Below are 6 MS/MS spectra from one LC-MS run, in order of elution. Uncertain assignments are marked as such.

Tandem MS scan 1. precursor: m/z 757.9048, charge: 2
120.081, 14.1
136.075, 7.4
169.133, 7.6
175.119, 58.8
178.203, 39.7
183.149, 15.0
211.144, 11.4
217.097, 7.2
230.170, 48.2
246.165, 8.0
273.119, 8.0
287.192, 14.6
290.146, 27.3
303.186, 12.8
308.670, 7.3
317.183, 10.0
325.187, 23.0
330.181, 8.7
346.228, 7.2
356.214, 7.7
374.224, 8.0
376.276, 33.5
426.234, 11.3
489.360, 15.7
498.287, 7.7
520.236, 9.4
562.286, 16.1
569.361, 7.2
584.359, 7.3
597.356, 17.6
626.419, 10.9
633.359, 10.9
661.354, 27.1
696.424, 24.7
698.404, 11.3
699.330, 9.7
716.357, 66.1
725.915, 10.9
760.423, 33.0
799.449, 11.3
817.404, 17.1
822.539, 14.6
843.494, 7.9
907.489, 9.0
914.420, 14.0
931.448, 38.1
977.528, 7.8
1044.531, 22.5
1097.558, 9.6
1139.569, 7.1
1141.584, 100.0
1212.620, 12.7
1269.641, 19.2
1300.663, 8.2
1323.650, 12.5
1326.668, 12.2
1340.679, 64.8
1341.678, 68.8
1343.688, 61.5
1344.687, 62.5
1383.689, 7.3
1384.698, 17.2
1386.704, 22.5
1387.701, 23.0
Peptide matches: no peptide assigned

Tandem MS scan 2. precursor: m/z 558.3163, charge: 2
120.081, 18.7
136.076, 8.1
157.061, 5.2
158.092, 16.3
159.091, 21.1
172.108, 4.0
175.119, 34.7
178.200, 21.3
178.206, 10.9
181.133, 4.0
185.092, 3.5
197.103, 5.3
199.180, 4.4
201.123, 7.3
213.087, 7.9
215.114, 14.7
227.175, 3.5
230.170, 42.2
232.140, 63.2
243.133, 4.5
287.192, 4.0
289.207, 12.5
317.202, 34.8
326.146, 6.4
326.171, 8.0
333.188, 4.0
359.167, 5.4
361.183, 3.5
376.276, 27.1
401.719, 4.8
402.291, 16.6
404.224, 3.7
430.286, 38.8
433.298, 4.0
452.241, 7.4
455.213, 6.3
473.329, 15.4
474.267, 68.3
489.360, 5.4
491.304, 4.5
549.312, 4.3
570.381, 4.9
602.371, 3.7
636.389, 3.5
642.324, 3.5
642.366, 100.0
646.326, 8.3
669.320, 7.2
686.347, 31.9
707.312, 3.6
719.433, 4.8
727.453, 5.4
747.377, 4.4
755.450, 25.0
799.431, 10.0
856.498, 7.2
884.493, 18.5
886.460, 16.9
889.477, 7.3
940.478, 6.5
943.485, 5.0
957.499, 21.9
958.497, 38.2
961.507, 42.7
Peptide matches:
#1 [TMT6plex]-SLPDLEGR (0.99)
PTMs: a TMT 6/10/11-plex tag on the N-terminus
Error: -0.4 ppm
Protein match: 26S proteasome regulatory subunit 7 (Psmc2, P46471)
Location: 344-351
Taxon: Mus musculus
Peptide ends: one end was not made by the enzyme
Matched peaks: 642.366: b4, 474.267: y4, 232.140: y2, 230.170: tag ion, 430.286: b2, 317.202: b1, 175.119: y1, 686.347: y6, 755.450: b5, 884.493: b6, 402.291: a2, 158.092: y1-17, 215.114: y2-17, 289.207: a1, 799.431: y7, 326.171: int. LPD, 213.087: int. PD, 669.320: y6-17, 856.498: a6, 455.213: int. PDLE, 727.453: a5, 243.133: int. LE, 549.312: precursor-18^2+, 361.183: y3, 185.092: int. PD-28

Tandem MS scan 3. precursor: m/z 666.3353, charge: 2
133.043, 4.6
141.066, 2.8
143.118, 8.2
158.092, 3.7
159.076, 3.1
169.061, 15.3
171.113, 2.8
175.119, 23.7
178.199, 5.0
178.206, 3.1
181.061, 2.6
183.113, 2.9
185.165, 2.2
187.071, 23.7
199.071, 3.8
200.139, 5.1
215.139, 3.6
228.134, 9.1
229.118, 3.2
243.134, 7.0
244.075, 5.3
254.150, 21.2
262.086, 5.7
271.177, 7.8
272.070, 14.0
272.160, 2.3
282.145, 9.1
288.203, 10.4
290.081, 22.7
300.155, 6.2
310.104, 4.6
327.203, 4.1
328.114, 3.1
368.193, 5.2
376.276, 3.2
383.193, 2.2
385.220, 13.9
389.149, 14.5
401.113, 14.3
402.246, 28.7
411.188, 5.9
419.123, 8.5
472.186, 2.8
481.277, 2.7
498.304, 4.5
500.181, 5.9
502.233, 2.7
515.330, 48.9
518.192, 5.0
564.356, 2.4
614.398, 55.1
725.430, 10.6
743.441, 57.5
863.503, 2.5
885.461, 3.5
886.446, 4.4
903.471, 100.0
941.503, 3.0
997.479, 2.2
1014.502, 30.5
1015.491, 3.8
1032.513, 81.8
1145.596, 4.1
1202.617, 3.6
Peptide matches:
#1 ADLEMQIENLR (0.85)
#2 ADLEMQEINLR (0.10)
The peaks leave doubt about the order of one residue pair.
PTMs: none
Error: +0.7 ppm
Matched peaks (first sequence): 903.471: y7, 1032.513: y8, 1014.502: y8-18, 402.246: y3, 175.119: y1, 187.071: b2, 169.061: b2-18, 389.149: int. EMQ, 385.220: y3-17, 288.203: y2, 282.145: b3-18, 228.134: int. NL, 271.177: y2-17, 243.134: int. LE, 300.155: b3, 411.188: b4-18, 200.139: int. NL-28, 886.446: y7-17, 1145.596: y9, 1015.491: y8-17, 158.092: y1-17, 215.139: int. LE-28, 885.461: y7-18, 229.118: int. DL, 159.076: a2, 502.233: int. LEMQ, 272.160: a3

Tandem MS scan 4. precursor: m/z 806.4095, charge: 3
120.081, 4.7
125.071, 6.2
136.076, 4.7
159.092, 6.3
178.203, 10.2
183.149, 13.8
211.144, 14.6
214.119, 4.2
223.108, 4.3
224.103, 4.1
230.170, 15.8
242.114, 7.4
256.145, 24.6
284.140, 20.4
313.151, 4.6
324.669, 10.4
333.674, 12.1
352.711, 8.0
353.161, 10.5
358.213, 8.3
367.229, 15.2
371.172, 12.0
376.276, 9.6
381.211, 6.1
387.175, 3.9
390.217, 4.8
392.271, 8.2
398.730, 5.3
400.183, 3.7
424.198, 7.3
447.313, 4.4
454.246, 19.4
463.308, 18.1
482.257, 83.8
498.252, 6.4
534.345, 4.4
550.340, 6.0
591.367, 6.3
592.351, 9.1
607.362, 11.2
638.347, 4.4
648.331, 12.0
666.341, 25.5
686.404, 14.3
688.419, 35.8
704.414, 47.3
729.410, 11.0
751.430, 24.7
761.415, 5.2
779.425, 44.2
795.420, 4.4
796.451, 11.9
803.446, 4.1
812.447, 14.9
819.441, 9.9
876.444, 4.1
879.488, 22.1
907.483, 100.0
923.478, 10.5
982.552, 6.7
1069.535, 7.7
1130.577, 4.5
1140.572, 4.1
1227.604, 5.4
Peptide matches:
#1 [TMT6plex]-HDPSLQPWSASYDP[Oxidation]GSAK[TMT6plex] (0.70)
Matched peaks: 907.483: b6, 482.257: b2, 704.414: y5, 779.425: b5, 666.341: b4, 751.430: a5, 256.145: int. PW-28, 879.488: a6, 284.140: int. PW, 454.246: b6^2+, 230.170: tag ion, 367.229: b1, 686.404: y5-18, 333.674: b4^2+, 648.331: b4-18, 371.172: int. PWS, 353.161: int. PWS-18, 324.669: b4-18^2+, 819.441: y6, 376.276: y1, 352.711: y5^2+, 1069.535: y8, 591.367: y4, 159.092: Imm-W, 381.211: b5-18^2+, 1227.604: y10, 761.415: b5-18, 390.217: b5^2+, 136.076: Imm-Y, 447.313: y2, 534.345: y3, 638.347: a4, 1140.572: y9, 876.444: y14^2+

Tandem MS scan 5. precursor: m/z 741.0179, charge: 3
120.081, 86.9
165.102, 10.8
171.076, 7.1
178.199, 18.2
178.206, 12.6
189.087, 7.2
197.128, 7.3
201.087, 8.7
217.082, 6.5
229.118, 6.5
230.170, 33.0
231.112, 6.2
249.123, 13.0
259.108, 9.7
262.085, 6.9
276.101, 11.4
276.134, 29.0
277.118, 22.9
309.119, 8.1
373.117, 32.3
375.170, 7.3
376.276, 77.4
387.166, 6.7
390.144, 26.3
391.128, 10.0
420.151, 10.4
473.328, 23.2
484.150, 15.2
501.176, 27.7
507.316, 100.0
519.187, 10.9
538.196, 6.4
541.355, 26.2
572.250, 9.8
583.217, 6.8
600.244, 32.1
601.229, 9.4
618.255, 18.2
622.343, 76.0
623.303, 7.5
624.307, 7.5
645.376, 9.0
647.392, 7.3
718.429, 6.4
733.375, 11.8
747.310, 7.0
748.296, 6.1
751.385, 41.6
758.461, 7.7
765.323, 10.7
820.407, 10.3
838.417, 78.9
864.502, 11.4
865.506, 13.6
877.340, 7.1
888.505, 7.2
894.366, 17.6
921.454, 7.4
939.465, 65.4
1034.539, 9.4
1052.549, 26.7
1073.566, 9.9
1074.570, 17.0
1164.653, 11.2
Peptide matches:
#1 ENM[Oxidation]QVFEFQLTSEDMK[TMT6plex] (0.99)
PTMs: oxidation on M3 and a TMT 6/10/11-plex tag on K16
Error: +1.7 ppm
Protein match: Estradiol 17 beta-dehydrogenase 5 (Akr1c6, P70694)
Location: 279-294
Taxon: Mus musculus
Matched peaks: 507.316: y2, 120.081: Imm-F, 838.417: y5, 376.276: y1, 622.343: y3, 939.465: y6, 751.385: y4, 230.170: tag ion, 373.117: b3-18, 600.244: b5-18, 276.134: int. FQ, 501.176: b4-18, 1052.549: y7, 390.144: int. NM[Oxidation]Q, 277.118: int. FE, 618.255: b5, 894.366: b7, 249.123: int. FE-28, 733.375: y4-18, 276.101: int. M[Oxidation]Q, 519.187: b4, 765.323: b6, 820.407: y5-18, 391.128: b3, 259.108: int. FE-18, 1034.539: y7-18, 601.229: b5-17, 921.454: y6-18, 375.170: int. M[Oxidation]QV, 189.087: int. TS, 171.076: int. TS-18, 877.340: b7-17, 747.310: b6-18, 262.085: int. NM[Oxidation], 217.082: int. SE, 748.296: b6-17

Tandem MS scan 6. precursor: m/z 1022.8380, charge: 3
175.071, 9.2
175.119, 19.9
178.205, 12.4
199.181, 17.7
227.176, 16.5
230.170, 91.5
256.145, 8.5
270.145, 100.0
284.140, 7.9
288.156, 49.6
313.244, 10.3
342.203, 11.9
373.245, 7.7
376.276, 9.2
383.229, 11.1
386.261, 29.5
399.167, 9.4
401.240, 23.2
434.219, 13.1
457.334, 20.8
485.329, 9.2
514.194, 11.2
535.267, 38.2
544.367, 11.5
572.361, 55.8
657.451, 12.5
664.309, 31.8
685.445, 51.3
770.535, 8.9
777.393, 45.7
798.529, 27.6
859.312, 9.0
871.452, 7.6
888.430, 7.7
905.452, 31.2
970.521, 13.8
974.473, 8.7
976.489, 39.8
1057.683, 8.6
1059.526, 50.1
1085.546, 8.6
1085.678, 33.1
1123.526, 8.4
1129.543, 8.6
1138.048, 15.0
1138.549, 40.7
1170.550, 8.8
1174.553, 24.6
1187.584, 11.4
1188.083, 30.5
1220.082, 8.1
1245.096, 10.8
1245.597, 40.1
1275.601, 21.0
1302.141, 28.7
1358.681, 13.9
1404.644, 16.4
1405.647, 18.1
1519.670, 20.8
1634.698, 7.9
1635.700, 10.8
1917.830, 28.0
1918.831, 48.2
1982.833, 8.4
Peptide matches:
#1 SSILLDVK[TMT6plex]PWDDETDM[Oxidation]AQLETC[Carbamidomethyl]VR (0.99)
PTMs: a TMT 6/10/11-plex tag on K8, oxidation on M16 and carbamidomethylation on C22
Error: +1.1 ppm
Protein match: Elongation factor 1-delta (Eef1d, P57776)
Location: 196-219
Taxon: Mus musculus
Matched peaks: 270.145: b3-18, 230.170: tag ion, 572.361: int. DVK[TMT6plex], 685.445: int. LDVK[TMT6plex], 1059.526: y9-64, 288.156: b3, 1918.831: y16-64 isotope, 777.393: y6, 976.489: y8, 535.267: y4, 1085.678: b8, 664.309: y5, 905.452: y7, 1917.830: y16-64, 1174.553: y10-64, 401.240: b4, 1275.601: y11-64, 1519.670: y13-64, 175.119: y1, 1405.647: y12-64 isotope, 1404.644: y12-64, 434.219: y3, 342.203: int. LLD, 514.194: int. PWDD, 383.229: b4-18, 1635.700: y14-64 isotope, 399.167: int. PWD, 175.071: b2, 1057.683: a8, 1123.526: y9, 1634.698: y14-64, 373.245: a4, 888.430: y7-17

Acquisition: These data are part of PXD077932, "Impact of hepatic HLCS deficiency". The sample under study is from Mus musculus. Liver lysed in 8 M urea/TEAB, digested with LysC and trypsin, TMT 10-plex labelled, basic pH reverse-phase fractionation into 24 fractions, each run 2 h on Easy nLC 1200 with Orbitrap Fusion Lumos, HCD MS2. Sample details: run type: fraction series; material: liver; genotype: Hlcs floxed; time: 24 h fasted; tmt mix: eGFP-injected control and iCre-injected Hlcs liver knockout; fraction: 17. The protein sample was treated with trypsin for digestion. How were the spectra acquired? On Orbitrap Fusion Lumos, using HCD.